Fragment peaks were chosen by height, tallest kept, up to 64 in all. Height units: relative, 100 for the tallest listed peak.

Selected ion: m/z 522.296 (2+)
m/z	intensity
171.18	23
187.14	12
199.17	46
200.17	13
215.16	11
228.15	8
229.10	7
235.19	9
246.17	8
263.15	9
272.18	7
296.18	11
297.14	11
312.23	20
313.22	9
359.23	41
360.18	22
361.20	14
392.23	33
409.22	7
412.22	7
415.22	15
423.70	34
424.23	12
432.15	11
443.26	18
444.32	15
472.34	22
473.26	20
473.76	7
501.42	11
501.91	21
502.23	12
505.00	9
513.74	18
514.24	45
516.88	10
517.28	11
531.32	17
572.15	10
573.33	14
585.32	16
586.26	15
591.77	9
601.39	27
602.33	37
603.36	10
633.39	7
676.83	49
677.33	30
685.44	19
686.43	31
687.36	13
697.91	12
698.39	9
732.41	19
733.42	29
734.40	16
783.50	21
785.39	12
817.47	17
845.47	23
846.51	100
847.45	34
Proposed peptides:
#1 VVLMELPSR: confident, 99%
Mods: none
Theoretical neutral mass: 1042.5845 Da
Matched intensity: 24%
Bonds covered: 5 of 8
Protein: Eukaryotic translation initiation factor 3 subunit B (AB1Y20_008112, A0AB34IWB1)
Organism: Prymnesium parvum
Observed mass: 1042.577 Da
Residues the ladder does not order: P7-R9
What each peak is: y_3 = 359.23; y_4 = 472.34; y_5 = 601.39; y_6 = 732.41; y_7 = 845.47; y_7++ = 423.70; b_2 = 199.17; b_3 = 312.23; b_4 = 443.26; b_6 = 685.44; a_2 = 171.18

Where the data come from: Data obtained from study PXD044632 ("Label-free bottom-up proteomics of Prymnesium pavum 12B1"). The biological material was derived from Prymnesium parvum. Recorded for this sample: strain: 12B1; material: lyophilized cell pellet; extract: tryptic peptides (urea/SDS lysate). Proteolytic enzyme: trypsin. Spectra were acquired by CID fragmentation; the instrument was Orbitrap Fusion. Fragment m/z values are accurate only to about 0.5.